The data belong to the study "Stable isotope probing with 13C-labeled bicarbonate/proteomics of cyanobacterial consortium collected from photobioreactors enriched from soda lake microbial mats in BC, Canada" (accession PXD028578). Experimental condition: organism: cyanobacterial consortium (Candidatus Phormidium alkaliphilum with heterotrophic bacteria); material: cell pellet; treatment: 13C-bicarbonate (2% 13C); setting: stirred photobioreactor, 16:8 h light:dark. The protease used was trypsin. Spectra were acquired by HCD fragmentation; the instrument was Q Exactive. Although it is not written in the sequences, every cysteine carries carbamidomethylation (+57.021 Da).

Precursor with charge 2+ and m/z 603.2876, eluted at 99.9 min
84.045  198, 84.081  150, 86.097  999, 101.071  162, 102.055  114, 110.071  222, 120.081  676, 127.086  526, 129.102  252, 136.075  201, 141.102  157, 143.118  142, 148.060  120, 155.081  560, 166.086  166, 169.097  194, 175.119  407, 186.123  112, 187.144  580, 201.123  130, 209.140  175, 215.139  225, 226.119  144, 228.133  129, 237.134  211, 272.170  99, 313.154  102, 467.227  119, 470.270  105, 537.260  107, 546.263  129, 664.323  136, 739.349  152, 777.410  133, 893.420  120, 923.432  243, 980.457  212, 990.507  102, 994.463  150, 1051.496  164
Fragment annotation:
ion	m/z
y1 +F	166.086
y2 +F	313.154
y4 +PG	467.227
y8	923.432
y9 +G	980.457
y10 +A	1051.496
b2 +GP	155.081
b3 +A	226.119
b8	739.349
b10 +PG	893.420
a2	127.086
imm. Q-NH3	84.045
imm. Q	101.071
imm. F	120.081
Putative peptide: GPAGGDRQPGFF, 99%
Modifications: none
Chemical formula: C54H76N16O16
Calculated monoisotopic mass: 1204.5625 Da
Precursor mass error: -1.6 ppm
Explained intensity: 39%
Backbone bonds with an ion: 6 of 11
Precursor neutral mass: 1204.561 Da
Order taken from the database: G1-P2, G5-Q8, P9-G10